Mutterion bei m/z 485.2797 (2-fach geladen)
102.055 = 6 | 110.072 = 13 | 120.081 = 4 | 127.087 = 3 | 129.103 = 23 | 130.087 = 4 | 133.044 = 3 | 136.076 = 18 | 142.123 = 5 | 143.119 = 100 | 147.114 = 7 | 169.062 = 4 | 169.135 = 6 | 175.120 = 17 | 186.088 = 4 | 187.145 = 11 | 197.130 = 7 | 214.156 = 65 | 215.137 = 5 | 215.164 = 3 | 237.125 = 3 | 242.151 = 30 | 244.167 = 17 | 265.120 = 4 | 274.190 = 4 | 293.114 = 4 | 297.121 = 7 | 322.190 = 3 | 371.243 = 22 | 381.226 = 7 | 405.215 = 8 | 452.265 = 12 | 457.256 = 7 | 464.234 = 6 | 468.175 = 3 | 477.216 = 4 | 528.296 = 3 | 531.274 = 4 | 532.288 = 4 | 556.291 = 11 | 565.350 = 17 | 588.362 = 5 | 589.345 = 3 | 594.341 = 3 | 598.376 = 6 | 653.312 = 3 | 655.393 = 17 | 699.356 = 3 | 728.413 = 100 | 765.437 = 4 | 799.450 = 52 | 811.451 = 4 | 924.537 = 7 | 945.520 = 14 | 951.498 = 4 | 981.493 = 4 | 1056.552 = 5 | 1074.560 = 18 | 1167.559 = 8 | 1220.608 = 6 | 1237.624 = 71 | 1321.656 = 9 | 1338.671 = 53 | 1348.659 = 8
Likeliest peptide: (+57.02)-LAYIAHPK, 0.80 or something unlisted, 0.20
Fragment assignments:
- 110.07: imm(H)
- 129.10: y1-H2O
- 130.09: y1-NH3
- 136.08: imm(Y)
- 143.12: a1
- 147.11: y1
- 214.16: a2
- 242.15: b2
- 244.17: y2
- 322.19: internal-IAH
- 381.23: y3
- 405.22: b3
- 452.27: y4
- 565.35: y5
- 728.41: y6
- 799.45: y7

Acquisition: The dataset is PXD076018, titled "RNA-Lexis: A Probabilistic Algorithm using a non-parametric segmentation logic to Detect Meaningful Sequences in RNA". Sample from Homo sapiens. The sample was digested using trypsin. Instrument = Orbitrap Exploris 480. The peak lists were processed by MaxQuant, which moves fragments of known charge to their 1+ m/z.